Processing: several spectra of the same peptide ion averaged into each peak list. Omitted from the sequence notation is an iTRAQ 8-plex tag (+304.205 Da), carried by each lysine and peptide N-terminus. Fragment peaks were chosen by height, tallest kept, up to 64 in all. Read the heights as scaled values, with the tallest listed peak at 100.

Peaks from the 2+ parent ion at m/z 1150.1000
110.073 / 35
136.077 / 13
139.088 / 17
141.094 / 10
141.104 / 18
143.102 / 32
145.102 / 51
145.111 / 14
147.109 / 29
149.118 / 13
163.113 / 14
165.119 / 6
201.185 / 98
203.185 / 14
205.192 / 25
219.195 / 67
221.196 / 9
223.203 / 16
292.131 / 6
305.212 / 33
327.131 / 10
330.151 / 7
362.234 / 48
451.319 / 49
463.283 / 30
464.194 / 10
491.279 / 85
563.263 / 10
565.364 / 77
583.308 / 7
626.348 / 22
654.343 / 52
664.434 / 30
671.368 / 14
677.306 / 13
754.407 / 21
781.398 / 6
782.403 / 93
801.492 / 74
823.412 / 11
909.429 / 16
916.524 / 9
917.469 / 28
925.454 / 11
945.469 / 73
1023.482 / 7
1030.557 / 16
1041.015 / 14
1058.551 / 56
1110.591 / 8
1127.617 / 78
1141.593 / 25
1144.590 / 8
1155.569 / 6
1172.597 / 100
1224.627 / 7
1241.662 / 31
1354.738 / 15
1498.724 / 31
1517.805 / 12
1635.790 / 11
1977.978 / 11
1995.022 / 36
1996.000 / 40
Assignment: GEYQYLNPNDHVNK - 99%
Mods: only the fixed ones; Calculated monoisotopic mass: 2298.1854 Da; Matched intensity: 67%; Backbone bonds with an ion: 13 of 13; Protein match: Aspartate ammonia-lyase (aspA, P0AC38); Species: Escherichia coli; Stretches of unproven order: none
Peak identities:
1172.597	b7
782.403	b4
491.279	b2
1127.617	y7
565.364	y2
801.492	y4
945.469	b5
1058.551	b6
654.343	b3
451.319	y1
362.234	b1
110.073	immonium H
305.212	cleaved tag
1241.662	y8
1498.724	b10
664.434	y3
463.283	a2
917.469	a5
1141.593	p-NH3++
626.348	a3
754.407	a4
1030.557	y6
1354.738	y9
136.077	immonium Y
677.306	int(PNDHVN)
1517.805	y10
1635.790	b11
563.263	int(PNDHV)
464.194	int(PNDH)
327.131	int(PND)
916.524	y5
1144.590	a7
1110.591	y7-NH3
1224.627	y8-NH3
1155.569	b7-NH3
292.131	int(YQ)

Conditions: Sample: Escherichia coli. The technique used to fragment the peptides was HCD.